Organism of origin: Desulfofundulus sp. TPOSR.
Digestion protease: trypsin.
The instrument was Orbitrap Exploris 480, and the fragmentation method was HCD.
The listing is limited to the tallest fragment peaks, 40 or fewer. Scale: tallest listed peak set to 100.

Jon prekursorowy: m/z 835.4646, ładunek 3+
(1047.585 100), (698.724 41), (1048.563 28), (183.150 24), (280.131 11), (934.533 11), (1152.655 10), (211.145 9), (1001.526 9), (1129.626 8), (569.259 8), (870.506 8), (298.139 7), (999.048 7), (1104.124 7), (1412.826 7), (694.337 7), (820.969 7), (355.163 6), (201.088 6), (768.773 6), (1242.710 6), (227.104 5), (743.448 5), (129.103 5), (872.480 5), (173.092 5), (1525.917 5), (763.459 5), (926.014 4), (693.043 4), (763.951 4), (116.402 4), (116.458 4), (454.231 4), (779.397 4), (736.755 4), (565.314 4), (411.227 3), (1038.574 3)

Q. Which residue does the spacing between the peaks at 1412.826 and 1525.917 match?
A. Difference 113.091, in line with leucine or isoleucine (L/I) (residue mass 113.084).

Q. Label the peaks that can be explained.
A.
173.09 → a2
183.15 → internal-PL-CO
201.09 → b2
211.15 → internal-PL
227.10 → internal-PE
280.13 → b3-H2O
298.14 → b3
355.16 → internal-PEQ
411.23 → b4
454.23 → internal-PEQV
565.31 → y10^2
569.26 → internal-PEQVD
743.45 → y7
763.46 → y14^2
768.77 → y21^3
820.97 → y15^2
870.51 → y16^2
872.48 → y8
926.01 → y17-NH3^2
934.53 → y17^2
999.05 → y18^2
1001.53 → y9
1038.57 → y19-H2O^2
1047.59 → y19^2
1104.12 → y20^2
1129.63 → y10
1152.66 → y21^2
1242.71 → y11
1412.83 → y13
1525.92 → y14

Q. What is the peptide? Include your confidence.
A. EAPLPEQVDLGLLKEEAELALAR [99%]